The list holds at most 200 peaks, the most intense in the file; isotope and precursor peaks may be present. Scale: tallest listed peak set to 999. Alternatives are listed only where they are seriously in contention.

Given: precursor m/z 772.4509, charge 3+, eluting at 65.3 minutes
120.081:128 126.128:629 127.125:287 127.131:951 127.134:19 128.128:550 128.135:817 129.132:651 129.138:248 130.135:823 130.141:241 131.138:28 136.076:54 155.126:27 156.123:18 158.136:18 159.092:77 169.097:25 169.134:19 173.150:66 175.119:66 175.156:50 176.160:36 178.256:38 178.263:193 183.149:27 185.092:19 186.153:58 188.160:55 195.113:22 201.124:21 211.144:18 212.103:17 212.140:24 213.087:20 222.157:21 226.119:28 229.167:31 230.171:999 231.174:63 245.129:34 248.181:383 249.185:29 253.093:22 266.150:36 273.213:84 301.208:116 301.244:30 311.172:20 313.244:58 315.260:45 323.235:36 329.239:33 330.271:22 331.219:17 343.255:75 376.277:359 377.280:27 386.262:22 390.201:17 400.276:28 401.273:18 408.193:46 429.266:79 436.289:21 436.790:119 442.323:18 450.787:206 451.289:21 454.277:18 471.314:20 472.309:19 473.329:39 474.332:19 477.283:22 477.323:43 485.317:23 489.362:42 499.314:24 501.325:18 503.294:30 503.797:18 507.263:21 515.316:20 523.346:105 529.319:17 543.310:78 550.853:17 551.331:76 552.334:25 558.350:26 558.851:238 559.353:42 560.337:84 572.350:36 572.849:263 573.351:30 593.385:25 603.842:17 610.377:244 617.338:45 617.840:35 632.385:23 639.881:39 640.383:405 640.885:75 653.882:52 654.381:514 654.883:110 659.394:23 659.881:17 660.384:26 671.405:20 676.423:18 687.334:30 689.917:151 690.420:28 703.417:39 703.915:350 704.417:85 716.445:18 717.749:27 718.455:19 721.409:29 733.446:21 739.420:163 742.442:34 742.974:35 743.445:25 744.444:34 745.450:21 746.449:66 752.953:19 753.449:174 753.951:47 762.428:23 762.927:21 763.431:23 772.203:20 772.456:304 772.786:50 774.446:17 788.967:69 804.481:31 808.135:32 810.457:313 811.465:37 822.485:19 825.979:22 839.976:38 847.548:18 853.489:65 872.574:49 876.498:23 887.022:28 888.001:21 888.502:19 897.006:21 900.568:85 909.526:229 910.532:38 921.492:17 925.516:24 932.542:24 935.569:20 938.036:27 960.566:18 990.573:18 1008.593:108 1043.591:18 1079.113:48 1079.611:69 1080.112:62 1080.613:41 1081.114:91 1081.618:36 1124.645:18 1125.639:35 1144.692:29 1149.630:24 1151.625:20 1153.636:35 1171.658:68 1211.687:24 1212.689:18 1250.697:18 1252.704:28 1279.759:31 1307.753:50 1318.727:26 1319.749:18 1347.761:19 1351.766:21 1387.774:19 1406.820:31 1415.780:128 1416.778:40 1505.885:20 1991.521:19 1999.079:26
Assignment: [TMT6plex]-AQNK[TMT6plex]PFYVVAESFK[TMT6plex]
Est. probability: 99%
Modified residues: a TMT 6/10/11-plex tag on the N-terminus, a TMT 6/10/11-plex tag on K4 and a TMT 6/10/11-plex tag on K14
Molecular formula: C101[13C]12H174N21[15N]3O27
Intensity explained: 68%
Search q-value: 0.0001
Observed mass: 2314.331 Da
Residues whose order the peaks leave open: none
Fragment assignments: 120.081 -> immonium F; 126.128 -> reporter ion; 127.125 -> reporter ion; 127.131 -> reporter ion; 127.134 -> reporter ion; 128.128 -> reporter ion; 128.135 -> reporter ion; 129.132 -> reporter ion; 129.138 -> reporter ion; 130.135 -> reporter ion; 130.141 -> reporter ion; 131.138 -> reporter ion; 136.076 -> immonium Y; 230.171 -> cleaved tag; 231.174 -> cleaved tag iso1; 245.129 -> int(PF); 273.213 -> a1; 301.208 -> b1; 376.277 -> y1; 377.280 -> y1 iso1; 401.273 -> a2; 408.193 -> int(PFY); 429.266 -> b2; 450.787 -> b4^2; 451.289 -> b4^2 iso1; 472.309 -> int(NK[TMT6plex]); 499.314 -> b5^2; 507.263 -> int(PFYV); 515.316 -> a3; 523.346 -> y2; 543.310 -> b3; 572.849 -> b6^2; 573.351 -> b6^2 iso1; 610.377 -> y3; 654.381 -> b7^2; 654.883 -> b7^2 iso1; 703.915 -> b8^2; 704.417 -> b8^2 iso1; 721.409 -> y4-H2O; 739.420 -> y4; 744.444 -> b9-H2O^2; 753.449 -> b9^2; 753.951 -> b9^2 iso1; 772.456 -> parent^3; 772.786 -> parent^3 iso1; 788.967 -> b10^2; 810.457 -> y5; 811.465 -> y5 iso1; 853.489 -> b11^2; 872.574 -> a4; 887.022 -> y11^2; 888.001 -> b12-H2O^2; 888.502 -> b12-H2O^2 iso1; 897.006 -> b12^2; 900.568 -> b4; 909.526 -> y6; 910.532 -> y6 iso1; 1008.593 -> y7; 1144.692 -> b6; 1171.658 -> y8; 1279.759 -> a7; 1307.753 -> b7; 1318.727 -> y9; 1406.820 -> b8; 1415.780 -> y10; 1416.778 -> y10 iso1; 1505.885 -> b9

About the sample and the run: In terms of species, the sample is from Cricetulus griseus. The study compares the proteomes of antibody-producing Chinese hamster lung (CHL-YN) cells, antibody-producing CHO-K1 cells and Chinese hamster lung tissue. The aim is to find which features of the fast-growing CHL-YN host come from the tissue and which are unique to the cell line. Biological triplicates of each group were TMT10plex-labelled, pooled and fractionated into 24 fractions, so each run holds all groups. Conditions of this sample: tmt channels: CHO-K1-IgG cells, CHL-YN-IgG cells, lung tissue (triplicates); fraction: 24. Digested with trypsin. Fragmentation was carried out by HCD, with Orbitrap Fusion Lumos as the instrument.